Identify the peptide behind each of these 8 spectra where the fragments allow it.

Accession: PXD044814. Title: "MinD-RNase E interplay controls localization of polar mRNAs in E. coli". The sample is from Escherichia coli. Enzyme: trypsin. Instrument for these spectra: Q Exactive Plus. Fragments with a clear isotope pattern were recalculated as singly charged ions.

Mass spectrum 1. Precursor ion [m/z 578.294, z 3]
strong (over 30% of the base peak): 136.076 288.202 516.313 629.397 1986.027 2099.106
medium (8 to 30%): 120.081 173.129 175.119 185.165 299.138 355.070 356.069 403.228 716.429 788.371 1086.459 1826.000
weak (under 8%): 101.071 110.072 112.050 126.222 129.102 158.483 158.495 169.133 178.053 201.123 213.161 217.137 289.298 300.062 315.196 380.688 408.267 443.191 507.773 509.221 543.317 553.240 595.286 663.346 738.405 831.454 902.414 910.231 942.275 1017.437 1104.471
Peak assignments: y1 175.119 | y2 288.202 | y3 403.228 | y4 516.313 | y5 629.397 | y6 716.429 | y7 831.454 | b6 788.371 | b7 902.414 | b8 1017.437 | b8^2+ 509.221 | b9 1104.471 | b9-H2O 1086.459 | a2 299.138 | SL-CO internal 173.129 | SL internal 201.123 | immonium F 120.081 | immonium Y 136.076
Ranking:
1. YYRTGFNDSLLDIR (almost certain)
Elemental formula: C78H117N21O24

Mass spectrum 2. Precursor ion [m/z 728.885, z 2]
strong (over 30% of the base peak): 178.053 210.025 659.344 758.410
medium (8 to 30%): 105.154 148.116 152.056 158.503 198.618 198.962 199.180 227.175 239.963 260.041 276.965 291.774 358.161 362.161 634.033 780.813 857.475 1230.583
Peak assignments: y6 659.344 | y7 758.410 | y8 857.475 | y11 1230.583 | b2 227.175 | a2 199.180 | LED internal 358.161
Ranking:
1. ILEDEVVGVEAQR (highly likely)
Elemental formula: C62H105N17O23

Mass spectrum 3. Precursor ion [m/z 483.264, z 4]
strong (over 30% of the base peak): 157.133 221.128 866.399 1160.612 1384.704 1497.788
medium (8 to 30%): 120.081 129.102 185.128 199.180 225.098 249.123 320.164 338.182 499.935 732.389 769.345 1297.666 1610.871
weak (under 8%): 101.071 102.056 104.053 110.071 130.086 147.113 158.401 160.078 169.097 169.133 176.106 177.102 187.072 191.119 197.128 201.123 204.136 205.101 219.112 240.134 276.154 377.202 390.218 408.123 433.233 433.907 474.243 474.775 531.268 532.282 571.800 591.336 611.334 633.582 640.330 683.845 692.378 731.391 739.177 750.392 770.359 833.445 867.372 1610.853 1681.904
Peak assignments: y1 147.113 | y2 276.154 | y3 377.202 | y5 591.336 | y6 692.378 | y9^2+ 474.775 | y10^2+ 532.282 | y11 1160.612 | y12 1297.666 | y12^3+ 433.233 | y13 1384.704 | y14 1497.788 | y14^3+ 499.935 | y15 1610.871 | y16 1681.904 | b2 249.123 | b3 320.164 | y1-H2O 129.102 | y1-NH3 130.086 | y6-NH3^2+ 338.182 | y11-H2O^2+ 571.800 | y12-H2O^2+ 640.330 | y13-H2O^2+ 683.845 | a2 221.128 | AI-CO internal 157.133 | AI internal 185.128 | DA internal 187.072 | FA-CO internal 191.119 | IS internal 201.123 | FA internal 219.112 | SH internal 225.098 | immonium E 102.056 | immonium H 110.071 | immonium F 120.081
Ranking:
1. TFAIISHPDAGKTTITEK (almost certain)
Elemental formula: C86H140N22O28

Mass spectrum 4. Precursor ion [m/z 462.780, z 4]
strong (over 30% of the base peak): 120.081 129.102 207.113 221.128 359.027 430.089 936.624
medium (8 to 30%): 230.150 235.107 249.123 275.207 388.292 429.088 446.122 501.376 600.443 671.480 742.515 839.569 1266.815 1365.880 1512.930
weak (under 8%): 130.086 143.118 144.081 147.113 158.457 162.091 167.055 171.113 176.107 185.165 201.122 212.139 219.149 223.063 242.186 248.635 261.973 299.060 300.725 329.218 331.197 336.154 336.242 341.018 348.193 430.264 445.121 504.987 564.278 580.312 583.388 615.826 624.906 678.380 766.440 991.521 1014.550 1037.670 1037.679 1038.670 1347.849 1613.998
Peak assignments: y1 147.113 | y2 275.207 | y3 388.292 | y4 501.376 | y5 600.443 | y5^2+ 300.725 | y6 671.480 | y6^2+ 336.242 | y7 742.515 | y8 839.569 | y9 936.624 | y10 1037.670 | y11^2+ 583.388 | y12 1266.815 | y13 1365.880 | y14^3+ 504.987 | y15 1613.998 | b2 235.107 | b3 336.154 | y1-H2O 129.102 | y1-NH3 130.086 | y12-H2O^2+ 624.906 | b5-H2O 564.278 | b9-H2O 991.521 | b11-H2O^2+ 580.312 | b12-H2O^2+ 615.826 | a2 207.113 | AV-CO internal 143.118 | AV internal 171.113 | VT internal 201.122 | TK-H2O internal 212.139 | FT-CO internal 221.128 | TK internal 230.150 | LK internal 242.186 | FT internal 249.123 | VTK internal 329.218 | TKT internal 331.197 | TFV internal 348.193 | VTKT internal 430.264 | immonium F 120.081
Ranking:
1. SFTFVTKTPPAAVLLKK (almost certain)
Elemental formula: C89H146N20O22

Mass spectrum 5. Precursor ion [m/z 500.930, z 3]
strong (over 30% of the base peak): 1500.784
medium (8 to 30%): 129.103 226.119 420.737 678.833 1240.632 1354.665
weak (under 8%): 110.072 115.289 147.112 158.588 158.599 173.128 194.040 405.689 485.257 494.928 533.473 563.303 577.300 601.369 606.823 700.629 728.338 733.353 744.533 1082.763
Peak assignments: y1 147.112 | b7^2+ 420.737 | b8^2+ 485.257 | b10^2+ 577.300 | b11 1240.632 | b12 1354.665 | y1-H2O 129.103 | precursor-H2O^3+ 494.928
Ranking:
1. ARLDRLDEPSSNK (highly likely)
Elemental formula: C61H105N21O23

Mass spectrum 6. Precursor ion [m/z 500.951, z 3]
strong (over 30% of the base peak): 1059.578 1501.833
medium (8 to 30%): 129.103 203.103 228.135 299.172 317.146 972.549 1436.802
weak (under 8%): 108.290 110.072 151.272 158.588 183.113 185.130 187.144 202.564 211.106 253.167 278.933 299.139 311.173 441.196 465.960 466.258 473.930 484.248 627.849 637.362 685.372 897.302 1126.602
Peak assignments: y10 972.549 | y11 1059.578 | y13^2+ 637.362 | b2 228.135 | y1-H2O 129.103 | y14-H2O^2+ 685.372 | b2-NH3 211.106 | b3-H2O 311.173
Ranking:
1. LNTLSPAEGSKKAGK (about even)

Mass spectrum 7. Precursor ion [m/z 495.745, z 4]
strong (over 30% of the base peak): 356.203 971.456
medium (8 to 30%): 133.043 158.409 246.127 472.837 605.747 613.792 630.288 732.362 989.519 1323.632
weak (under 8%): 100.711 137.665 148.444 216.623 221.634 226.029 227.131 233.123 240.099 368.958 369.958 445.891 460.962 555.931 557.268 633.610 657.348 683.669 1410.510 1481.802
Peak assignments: y11^2+ 613.792 | y12 1323.632 | b4 356.203 | b5^2+ 227.131 | b7 657.348
Ranking:
1. RAGAPFGPGANPM(+15.99)HGRDQK (about even)

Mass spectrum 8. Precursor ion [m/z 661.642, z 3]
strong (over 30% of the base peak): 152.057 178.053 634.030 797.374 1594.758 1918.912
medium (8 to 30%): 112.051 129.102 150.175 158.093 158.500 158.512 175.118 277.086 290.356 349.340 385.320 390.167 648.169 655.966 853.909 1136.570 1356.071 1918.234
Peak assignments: y1 175.118 | y13^2+ 797.374 | y14^2+ 853.909 | b2 277.086 | b3 390.167 | y1-NH3 158.093 | precursor-NH3^3+ 655.966
Ranking:
1. M(+15.99)EIYENENDQVEAVKR (about even)